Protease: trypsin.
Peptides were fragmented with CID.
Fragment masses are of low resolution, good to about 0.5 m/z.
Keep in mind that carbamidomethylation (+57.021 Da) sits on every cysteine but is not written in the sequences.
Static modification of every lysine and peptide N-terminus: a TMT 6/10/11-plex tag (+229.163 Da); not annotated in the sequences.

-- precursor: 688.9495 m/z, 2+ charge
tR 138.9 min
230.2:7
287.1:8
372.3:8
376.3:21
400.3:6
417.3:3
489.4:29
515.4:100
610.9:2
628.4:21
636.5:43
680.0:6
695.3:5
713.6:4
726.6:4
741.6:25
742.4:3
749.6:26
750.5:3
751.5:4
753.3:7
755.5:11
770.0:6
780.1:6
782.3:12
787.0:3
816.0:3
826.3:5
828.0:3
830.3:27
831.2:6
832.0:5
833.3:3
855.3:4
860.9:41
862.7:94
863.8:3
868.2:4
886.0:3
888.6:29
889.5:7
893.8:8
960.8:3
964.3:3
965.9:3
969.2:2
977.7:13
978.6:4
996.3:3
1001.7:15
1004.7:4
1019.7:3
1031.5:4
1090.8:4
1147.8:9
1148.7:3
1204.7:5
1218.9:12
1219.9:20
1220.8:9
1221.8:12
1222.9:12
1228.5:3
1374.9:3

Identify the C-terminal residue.
Lysine [K].

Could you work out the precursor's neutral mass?
The calculation (m/z − 1.00728) × 2 returns 1375.884 Da.

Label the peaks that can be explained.
  376.3 y1
  489.4 y2
  636.5 y3
  749.6 y4
  862.7 y5
  977.7 y6
  1090.8 y7
  400.3 b2
  515.4 b3
  628.4 b4
  741.6 b5
  888.6 b6
  1001.7 b7
  960.8 y6-NH3
  372.3 a2
  713.6 a5
  680.0 precursor-H2O++
  742.4 b5 iso1
  750.5 y4 iso1
  863.8 y5 iso1
  889.5 b6 iso1
  978.6 y6 iso1

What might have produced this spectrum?
GLDLLFLK - confident, 99%

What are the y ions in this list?
y1, y2, y3, y4, y5, y6 and y7.

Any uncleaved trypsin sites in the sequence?
There are none.

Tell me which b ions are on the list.
b2, b3, b4, b5, b6 and b7.

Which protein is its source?
MLV-related proviral Env polyprotein (P10404), residues 514 to 521 (not unique: other genes encoding it, 17).